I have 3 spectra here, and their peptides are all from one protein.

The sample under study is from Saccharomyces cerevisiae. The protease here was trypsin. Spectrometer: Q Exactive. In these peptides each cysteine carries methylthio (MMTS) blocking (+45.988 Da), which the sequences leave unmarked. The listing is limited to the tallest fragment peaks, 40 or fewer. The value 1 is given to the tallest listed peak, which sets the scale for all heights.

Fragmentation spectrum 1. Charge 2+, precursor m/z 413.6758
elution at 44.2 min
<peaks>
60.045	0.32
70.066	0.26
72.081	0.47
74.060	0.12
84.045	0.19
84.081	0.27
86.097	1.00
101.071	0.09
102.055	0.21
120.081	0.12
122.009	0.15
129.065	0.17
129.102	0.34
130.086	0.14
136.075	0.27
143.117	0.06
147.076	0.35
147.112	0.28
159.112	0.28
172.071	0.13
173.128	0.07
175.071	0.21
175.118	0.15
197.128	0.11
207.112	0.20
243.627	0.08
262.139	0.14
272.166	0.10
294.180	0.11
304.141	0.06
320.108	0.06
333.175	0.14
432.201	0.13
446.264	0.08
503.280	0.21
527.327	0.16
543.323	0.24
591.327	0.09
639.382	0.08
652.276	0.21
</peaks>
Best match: SSCGLADK [0.99]
Marked peaks:
<peaks>
60.045	0.32 <a_1>
70.066	0.26 <none>
72.081	0.47 <none>
74.060	0.12 <none>
84.045	0.19 <none>
84.081	0.27 <imm. K-17>
86.097	1.00 <imm. L/I>
101.071	0.09 <none>
102.055	0.21 <none>
120.081	0.12 <none>
122.009	0.15 <none>
129.065	0.17 <none>
129.102	0.34 <y_1-18>
130.086	0.14 <y_1-17>
136.075	0.27 <none>
143.117	0.06 <none>
147.076	0.35 <a_2>
147.112	0.28 <y_1>
159.112	0.28 <none>
172.071	0.13 <none>
173.128	0.07 <none>
175.071	0.21 <b_2>
175.118	0.15 <none>
197.128	0.11 <none>
207.112	0.20 <none>
243.627	0.08 <none>
262.139	0.14 <y_2>
272.166	0.10 <none>
294.180	0.11 <none>
304.141	0.06 <none>
320.108	0.06 <internal-CGL>
333.175	0.14 <y_3>
432.201	0.13 <none>
446.264	0.08 <y_4>
503.280	0.21 <y_5>
527.327	0.16 <none>
543.323	0.24 <none>
591.327	0.09 <none>
639.382	0.08 <none>
652.276	0.21 <y_6>
</peaks>

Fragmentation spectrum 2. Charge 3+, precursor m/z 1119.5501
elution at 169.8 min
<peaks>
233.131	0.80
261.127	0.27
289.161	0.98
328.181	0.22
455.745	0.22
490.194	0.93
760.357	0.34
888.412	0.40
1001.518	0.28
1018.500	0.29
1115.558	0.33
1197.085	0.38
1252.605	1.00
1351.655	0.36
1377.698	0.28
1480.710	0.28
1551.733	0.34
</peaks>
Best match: M[Oxidation]LNDLTFLLDEGLSNLAEVHNIQNELDNR [0.99]
Marked peaks:
<peaks>
233.131	0.80 <a_2>
261.127	0.27 <b_2>
289.161	0.98 <y_2>
328.181	0.22 <none>
455.745	0.22 <none>
490.194	0.93 <b_4>
760.357	0.34 <y_6>
888.412	0.40 <y_7>
1001.518	0.28 <y_8>
1018.500	0.29 <y_18^2>
1115.558	0.33 <y_9>
1197.085	0.38 <y_21^2>
1252.605	1.00 <y_10>
1351.655	0.36 <y_11>
1377.698	0.28 <y_24^2>
1480.710	0.28 <y_12>
1551.733	0.34 <y_13>
</peaks>

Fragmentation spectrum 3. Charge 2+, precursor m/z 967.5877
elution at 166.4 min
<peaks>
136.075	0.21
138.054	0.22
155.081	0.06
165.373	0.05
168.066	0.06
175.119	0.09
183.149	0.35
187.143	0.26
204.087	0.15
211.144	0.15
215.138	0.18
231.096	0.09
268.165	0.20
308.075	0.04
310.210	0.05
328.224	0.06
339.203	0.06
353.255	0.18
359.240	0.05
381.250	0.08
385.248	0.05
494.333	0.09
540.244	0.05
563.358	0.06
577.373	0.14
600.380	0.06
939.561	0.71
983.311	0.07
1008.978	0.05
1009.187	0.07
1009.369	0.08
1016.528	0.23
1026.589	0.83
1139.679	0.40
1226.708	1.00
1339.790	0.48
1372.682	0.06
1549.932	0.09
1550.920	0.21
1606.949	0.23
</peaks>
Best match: TILGPILSLSPIEAAVAIR [0.99]
Marked peaks:
<peaks>
136.075	0.21 <none>
138.054	0.22 <none>
155.081	0.06 <internal-GP>
165.373	0.05 <none>
168.066	0.06 <none>
175.119	0.09 <y_1>
183.149	0.35 <internal-PI-28>
187.143	0.26 <a_2>
204.087	0.15 <none>
211.144	0.15 <internal-PI>
215.138	0.18 <b_2>
231.096	0.09 <none>
268.165	0.20 <internal-LGP>
308.075	0.04 <none>
310.210	0.05 <b_3-18>
328.224	0.06 <b_3>
339.203	0.06 <none>
353.255	0.18 <none>
359.240	0.05 <y_3>
381.250	0.08 <internal-ILGP>
385.248	0.05 <b_4>
494.333	0.09 <none>
540.244	0.05 <none>
563.358	0.06 <none>
577.373	0.14 <b_6-18>
600.380	0.06 <y_6>
939.561	0.71 <y_9>
983.311	0.07 <none>
1008.978	0.05 <none>
1009.187	0.07 <none>
1009.369	0.08 <none>
1016.528	0.23 <none>
1026.589	0.83 <y_10>
1139.679	0.40 <y_11>
1226.708	1.00 <y_12>
1339.790	0.48 <y_13>
1372.682	0.06 <none>
1549.932	0.09 <y_15>
1550.920	0.21 <none>
1606.949	0.23 <y_16>
</peaks>

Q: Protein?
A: E4 ubiquitin-protein ligase UFD2 (UFD2, P54860).

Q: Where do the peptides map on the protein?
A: TILGPILSLSPIEAAVAIR (215-233), MLNDLTFLLDEGLSNLAEVHNIQNELDNR (680-708), SSCGLADK (736-743).

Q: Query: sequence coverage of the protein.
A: In residues: 56 of 961, or 6%.